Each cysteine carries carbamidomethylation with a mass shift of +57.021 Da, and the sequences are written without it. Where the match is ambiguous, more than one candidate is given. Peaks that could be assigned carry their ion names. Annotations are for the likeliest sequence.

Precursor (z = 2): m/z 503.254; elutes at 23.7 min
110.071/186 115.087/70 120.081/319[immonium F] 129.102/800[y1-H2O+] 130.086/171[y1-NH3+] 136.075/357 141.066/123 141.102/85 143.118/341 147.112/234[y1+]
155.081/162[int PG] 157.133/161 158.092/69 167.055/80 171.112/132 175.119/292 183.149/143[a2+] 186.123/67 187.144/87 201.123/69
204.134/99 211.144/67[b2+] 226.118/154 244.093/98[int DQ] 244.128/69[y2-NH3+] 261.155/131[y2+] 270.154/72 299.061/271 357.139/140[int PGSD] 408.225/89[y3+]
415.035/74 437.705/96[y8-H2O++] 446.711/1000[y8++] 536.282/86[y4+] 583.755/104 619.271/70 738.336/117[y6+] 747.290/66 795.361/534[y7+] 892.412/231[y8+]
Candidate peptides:
  LPGSDQFNK, 0.99
Theoretical neutral mass: 1004.4927 Da
Protein match: Eukaryotic translation initiation factor 3 subunit L (PHATRDRAFT_1874, B7FV13)
Organism: Phaeodactylum tricornutum
Measured neutral mass: 1004.493 Da

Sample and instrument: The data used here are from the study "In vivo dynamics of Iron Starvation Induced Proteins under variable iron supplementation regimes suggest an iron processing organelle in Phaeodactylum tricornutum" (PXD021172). Organism(s): Phaeodactylum tricornutum. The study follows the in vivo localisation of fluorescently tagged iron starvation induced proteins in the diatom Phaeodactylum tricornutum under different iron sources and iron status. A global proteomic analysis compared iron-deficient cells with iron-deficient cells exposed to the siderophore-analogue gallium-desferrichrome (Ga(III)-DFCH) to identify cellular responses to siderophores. Sample details: material: cells. Proteolytic enzyme: trypsin. Acquisition was done on Q Exactive Plus.